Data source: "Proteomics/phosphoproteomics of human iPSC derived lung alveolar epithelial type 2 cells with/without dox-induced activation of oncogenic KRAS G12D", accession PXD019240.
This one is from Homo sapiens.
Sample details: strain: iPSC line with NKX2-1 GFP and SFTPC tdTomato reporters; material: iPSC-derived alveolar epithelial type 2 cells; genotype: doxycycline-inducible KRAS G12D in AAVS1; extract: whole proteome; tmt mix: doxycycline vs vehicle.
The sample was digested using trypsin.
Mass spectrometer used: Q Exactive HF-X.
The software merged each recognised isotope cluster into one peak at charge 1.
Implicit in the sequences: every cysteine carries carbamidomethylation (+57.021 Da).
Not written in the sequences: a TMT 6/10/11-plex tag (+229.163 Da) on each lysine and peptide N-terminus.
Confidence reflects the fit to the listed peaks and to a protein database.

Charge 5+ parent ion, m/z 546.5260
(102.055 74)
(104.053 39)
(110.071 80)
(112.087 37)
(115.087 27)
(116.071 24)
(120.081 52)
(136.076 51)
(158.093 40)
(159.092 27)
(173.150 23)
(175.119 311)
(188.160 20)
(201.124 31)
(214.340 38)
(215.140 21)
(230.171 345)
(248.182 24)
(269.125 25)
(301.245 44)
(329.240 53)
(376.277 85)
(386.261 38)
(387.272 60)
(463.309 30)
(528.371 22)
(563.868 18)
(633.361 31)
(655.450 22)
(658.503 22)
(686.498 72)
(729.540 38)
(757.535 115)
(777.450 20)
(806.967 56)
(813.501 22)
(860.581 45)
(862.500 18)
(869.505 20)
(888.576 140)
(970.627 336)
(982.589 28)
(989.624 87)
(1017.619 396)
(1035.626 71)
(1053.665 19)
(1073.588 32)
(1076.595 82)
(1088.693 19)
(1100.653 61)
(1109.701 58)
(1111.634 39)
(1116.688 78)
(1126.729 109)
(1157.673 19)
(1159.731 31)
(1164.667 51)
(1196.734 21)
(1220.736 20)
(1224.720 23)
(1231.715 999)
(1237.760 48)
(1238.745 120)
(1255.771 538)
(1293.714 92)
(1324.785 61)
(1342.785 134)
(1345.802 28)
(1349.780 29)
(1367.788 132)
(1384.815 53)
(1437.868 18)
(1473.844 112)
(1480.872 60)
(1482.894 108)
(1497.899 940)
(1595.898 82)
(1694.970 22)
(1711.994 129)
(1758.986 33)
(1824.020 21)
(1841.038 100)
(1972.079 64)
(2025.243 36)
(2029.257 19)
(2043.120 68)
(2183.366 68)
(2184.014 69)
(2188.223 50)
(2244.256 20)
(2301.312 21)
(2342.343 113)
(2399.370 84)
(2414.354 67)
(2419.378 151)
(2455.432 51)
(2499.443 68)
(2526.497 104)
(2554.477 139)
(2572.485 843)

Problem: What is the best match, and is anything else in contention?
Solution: {"VKAMEVDIEERPKELVR": "almost certain, 99%"}

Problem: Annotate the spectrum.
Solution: 102.055 immonium E, 104.053 immonium M, 112.087 immonium R-NH3, 158.093 y1-NH3, 175.119 y1, 230.171 tag ion, 301.245 a1, 329.240 b1, 387.272 y3, 563.868 y7++, 658.503 a2, 686.498 b2, 729.540 a3, 757.535 b3, 806.967 y11++, 860.581 a4, 888.576 b4, 970.627 y6, 989.624 a5, 1017.619 b5, 1088.693 a6, 1109.701 y7-NH3, 1116.688 b6, 1126.729 y7, 1231.715 b7, 1237.760 y8-H2O, 1238.745 y8-NH3, 1255.771 y8, 1367.788 y9-NH3, 1384.815 y9, 1473.844 b9, 1480.872 y10-NH3, 1497.899 y10, 1595.898 y11-NH3, 1694.970 y12-NH3, 1711.994 y12, 1758.986 b11, 1824.020 y13-NH3, 1841.038 y13, 1972.079 y14, 2043.120 y15, 2342.343 b14, 2455.432 b15, 2526.497 a16, 2554.477 b16

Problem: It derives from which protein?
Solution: Nucleolar protein 16 (NOP16, Q9Y3C1), residues 73 to 89.